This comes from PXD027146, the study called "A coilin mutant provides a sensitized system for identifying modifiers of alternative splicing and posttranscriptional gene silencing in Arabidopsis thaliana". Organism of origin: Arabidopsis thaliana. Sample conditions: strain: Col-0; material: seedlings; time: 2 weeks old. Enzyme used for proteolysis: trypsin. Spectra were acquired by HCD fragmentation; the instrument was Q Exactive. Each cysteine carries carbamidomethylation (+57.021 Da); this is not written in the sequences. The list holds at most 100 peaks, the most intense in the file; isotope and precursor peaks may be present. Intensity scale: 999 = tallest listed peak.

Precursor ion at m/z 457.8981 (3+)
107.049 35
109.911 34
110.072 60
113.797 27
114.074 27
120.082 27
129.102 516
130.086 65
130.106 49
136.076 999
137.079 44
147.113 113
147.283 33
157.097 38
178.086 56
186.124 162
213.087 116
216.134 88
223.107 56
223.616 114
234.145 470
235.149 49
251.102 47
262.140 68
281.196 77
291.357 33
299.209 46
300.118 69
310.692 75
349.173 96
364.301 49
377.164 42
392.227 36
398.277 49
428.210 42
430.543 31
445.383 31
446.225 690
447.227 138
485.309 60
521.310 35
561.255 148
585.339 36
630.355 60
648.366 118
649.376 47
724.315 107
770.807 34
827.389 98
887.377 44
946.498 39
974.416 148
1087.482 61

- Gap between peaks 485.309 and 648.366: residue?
  Here the gap is 163.057, a match for tyrosine (Y) with its residue mass of 163.063.

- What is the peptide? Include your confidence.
  #1 VGKISYYDPDSK (firm)

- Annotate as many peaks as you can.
  129.102 a2, 130.086 y1-NH3, 130.106 a2 iso1, 136.076 immonium Y, 137.079 immonium Y iso1, 147.113 y1, 157.097 b2, 186.124 int(GK), 213.087 int(DP), 216.134 y2-H2O, 223.107 int(SY-CO), 223.616 y4 2+, 234.145 y2, 235.149 y2 iso1, 251.102 int(SY), 299.209 int(GKI), 300.118 int(PDS), 349.173 y3, 398.277 b4, 428.210 y4-H2O, 446.225 y4, 447.227 y4 iso1, 485.309 b5, 561.255 y5, 630.355 b6-H2O, 648.366 b6, 724.315 y6, 887.377 y7, 974.416 y8

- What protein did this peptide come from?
  Coilin (COIL, Q8RWK8), residues 446 to 457.

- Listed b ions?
  b2, b4, b5 and b6.